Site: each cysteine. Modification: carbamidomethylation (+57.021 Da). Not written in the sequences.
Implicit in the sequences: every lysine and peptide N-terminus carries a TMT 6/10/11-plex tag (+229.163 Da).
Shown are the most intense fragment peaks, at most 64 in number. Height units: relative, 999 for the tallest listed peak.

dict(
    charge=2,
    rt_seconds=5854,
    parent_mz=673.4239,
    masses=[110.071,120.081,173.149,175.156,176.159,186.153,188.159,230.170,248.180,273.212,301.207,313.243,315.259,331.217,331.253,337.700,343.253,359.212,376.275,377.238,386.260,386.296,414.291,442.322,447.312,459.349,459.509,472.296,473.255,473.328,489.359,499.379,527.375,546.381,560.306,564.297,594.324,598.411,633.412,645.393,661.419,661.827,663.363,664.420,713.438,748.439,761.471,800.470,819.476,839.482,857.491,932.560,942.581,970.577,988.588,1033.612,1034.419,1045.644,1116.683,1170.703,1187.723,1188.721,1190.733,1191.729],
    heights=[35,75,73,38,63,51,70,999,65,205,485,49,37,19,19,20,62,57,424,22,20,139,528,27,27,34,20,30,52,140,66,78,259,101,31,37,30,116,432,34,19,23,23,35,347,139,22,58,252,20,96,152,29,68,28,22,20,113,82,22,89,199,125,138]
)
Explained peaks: [(376.28, "y1"), (489.36, "y2"), (546.38, "y3"), (633.41, "y4"), (748.44, "y5"), (819.48, "y6"), (932.56, "y7"), (1045.64, "y8"), (301.21, "b1"), (414.29, "b2"), (527.38, "b3"), (598.41, "b4"), (713.44, "b5"), (800.47, "b6"), (857.49, "b7"), (970.58, "b8"), (839.48, "b7-H2O"), (273.21, "a1"), (386.30, "a2"), (499.38, "a3"), (942.58, "a8"), (664.42, "prec-H2O^2"), (230.17, "cleaved tag")]
Best match: ALIADSGLK [0.99]
Explained intensity: 72%; Bond coverage: 8 of 8; Protein: Succinate--CoA ligase [ADP-forming] subunit beta, mitochondrial (Sucla2, Q9Z2I9); Species: Mus musculus

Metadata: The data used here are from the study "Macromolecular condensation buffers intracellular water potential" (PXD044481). Species sampled: Mus musculus. The sample: material: primary lung fibroblasts; tmt channels: control, hypoosmotic, hyperosmotic, low temperature, high temperature (duplicates) mixed in one run. Peptides were produced with trypsin as the protease. The instrument was Q Exactive, and the fragmentation method was HCD.